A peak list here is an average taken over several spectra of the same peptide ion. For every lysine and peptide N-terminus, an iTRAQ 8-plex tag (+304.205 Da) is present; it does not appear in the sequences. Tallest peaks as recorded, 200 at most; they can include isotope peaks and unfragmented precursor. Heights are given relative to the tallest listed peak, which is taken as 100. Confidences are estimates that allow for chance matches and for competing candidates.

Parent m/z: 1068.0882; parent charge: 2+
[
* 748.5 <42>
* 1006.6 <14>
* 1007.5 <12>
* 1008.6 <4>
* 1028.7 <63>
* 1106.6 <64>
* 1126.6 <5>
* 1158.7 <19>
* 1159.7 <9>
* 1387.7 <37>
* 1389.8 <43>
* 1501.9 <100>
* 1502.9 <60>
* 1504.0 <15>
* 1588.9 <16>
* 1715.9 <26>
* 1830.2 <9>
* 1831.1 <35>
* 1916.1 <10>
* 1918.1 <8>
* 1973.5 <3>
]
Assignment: DVDLPDEGLELSPK, 0.60
Interpreted peaks: y4 at 748.5; y8-H2O at 1158.7; y8-H2O 13C at 1159.7; b10 at 1387.7; y11 at 1501.9; y11 13C at 1502.9; y13 at 1715.9

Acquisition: Sample species: Arabidopsis thaliana. The spectra were recorded with CID fragmentation. Fragment tolerance: 0.5 m/z.